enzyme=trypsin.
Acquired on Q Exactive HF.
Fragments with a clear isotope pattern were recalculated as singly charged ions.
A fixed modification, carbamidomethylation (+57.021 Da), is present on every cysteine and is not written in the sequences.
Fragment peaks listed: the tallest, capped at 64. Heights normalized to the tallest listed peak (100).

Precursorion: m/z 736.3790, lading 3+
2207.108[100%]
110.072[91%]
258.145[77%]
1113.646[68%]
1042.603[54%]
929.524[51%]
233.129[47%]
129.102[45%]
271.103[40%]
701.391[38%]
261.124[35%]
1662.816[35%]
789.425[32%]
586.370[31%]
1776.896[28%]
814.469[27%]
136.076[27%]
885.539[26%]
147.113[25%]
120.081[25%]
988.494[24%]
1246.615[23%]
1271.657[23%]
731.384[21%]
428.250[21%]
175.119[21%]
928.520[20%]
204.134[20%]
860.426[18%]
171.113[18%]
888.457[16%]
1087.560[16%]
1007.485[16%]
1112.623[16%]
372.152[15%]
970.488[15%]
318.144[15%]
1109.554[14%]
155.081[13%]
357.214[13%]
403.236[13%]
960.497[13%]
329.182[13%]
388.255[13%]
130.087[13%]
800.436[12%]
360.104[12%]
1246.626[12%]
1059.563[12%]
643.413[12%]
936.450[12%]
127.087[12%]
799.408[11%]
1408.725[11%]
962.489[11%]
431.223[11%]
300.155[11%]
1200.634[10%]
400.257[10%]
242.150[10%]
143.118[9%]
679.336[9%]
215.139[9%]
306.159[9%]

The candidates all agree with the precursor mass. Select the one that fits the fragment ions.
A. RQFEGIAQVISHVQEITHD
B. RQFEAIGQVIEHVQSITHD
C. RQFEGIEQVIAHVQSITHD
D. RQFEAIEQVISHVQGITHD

Chosen: C (RQFEGIEQVIAHVQSITHD). Match counts for b and y ions: 4 for A, 7 for B, 13 for C and 3 for D.

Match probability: 0.99
Identified fragments: y2+ at 271.103; y3+ at 372.152; y7+ at 799.408; y8+ at 936.450; y9+ at 1007.485; y16++ at 888.457; b6+ at 731.384; b7+ at 860.426; b8+ at 988.494; b9+ at 1087.560; b10+ at 1200.634; b11+ at 1271.657; b12+ at 1408.725; b8-H2O+ at 970.488; b17-NH3++ at 960.497; a9+ at 1059.563; precursor+ at 2207.108; int(EGI) at 300.155; int(QSI) at 329.182; int(VQSI) at 428.250; H immonium at 110.072; F immonium at 120.081